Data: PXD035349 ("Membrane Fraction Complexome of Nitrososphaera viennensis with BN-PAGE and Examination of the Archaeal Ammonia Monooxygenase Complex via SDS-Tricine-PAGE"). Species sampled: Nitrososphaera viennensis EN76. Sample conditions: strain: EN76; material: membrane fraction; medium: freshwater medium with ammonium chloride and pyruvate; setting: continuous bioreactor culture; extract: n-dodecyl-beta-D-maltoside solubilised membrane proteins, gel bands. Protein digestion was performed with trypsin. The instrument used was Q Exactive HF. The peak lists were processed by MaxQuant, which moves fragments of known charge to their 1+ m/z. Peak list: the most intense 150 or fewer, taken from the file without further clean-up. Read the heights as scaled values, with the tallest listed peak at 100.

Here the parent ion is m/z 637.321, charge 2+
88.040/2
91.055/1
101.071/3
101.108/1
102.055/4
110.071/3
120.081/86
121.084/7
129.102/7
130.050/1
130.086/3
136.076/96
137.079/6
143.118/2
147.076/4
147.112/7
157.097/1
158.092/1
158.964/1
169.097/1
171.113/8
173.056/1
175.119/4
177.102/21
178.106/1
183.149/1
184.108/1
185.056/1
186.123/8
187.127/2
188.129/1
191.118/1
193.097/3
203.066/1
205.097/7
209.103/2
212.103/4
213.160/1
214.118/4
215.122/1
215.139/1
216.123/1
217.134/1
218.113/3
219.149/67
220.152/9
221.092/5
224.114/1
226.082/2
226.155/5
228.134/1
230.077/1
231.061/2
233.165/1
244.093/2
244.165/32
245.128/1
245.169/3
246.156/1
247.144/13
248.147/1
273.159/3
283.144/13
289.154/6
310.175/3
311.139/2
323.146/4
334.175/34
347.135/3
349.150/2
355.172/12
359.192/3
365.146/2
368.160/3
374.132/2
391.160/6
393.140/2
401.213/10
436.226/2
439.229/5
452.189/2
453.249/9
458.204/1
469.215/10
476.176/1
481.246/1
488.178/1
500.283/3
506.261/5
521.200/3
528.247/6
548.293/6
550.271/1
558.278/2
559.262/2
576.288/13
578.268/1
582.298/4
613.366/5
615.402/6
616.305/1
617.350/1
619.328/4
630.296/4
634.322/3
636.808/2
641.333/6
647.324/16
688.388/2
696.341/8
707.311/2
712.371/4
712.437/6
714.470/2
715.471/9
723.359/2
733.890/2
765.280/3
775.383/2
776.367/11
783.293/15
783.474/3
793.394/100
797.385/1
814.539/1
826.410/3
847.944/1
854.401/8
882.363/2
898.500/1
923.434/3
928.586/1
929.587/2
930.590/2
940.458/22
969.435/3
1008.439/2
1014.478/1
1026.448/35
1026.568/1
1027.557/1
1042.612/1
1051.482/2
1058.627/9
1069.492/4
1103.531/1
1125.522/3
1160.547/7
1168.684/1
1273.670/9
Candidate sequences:
1) IGYFPNINHAQ (prob. 99%)
Modifications: none | Calculated monoisotopic mass: 1272.6251 Da | Explained intensity: 52% | Organism: Nitrososphaera viennensis | Residues the ladder does not order: none
Assigned peaks: y1 at 147.076, y2 at 218.113, y3 at 355.172, y4 at 469.215, y5 at 582.298, y6 at 696.341, y7 at 793.394, y8 at 940.458, y9 at 1103.531, y10 at 1160.547, b2 at 171.113, b3 at 334.175, b4 at 481.246, y1-NH3 at 130.050, y4-NH3 at 452.189, y7-NH3 at 776.367, y8-NH3 at 923.434, a2 at 143.118, a4 at 453.249, int PN-CO at 184.108, int GY-CO at 193.097, int HA at 209.103, int PN at 212.103, int FP-CO at 217.134, int GY at 221.092, int NI at 228.134, int FP at 245.128, int YF-CO at 283.144, int YF at 311.139, int NHA at 323.146, int GYF at 368.160, int INHA at 436.226, int PNIN at 439.229, int PNINH at 576.288, int PNINHA at 647.324, imm. Q at 101.071, imm. H at 110.071, imm. F at 120.081, imm. Y at 136.076, imm. F M+1 at 121.084, imm. Y M+1 at 137.079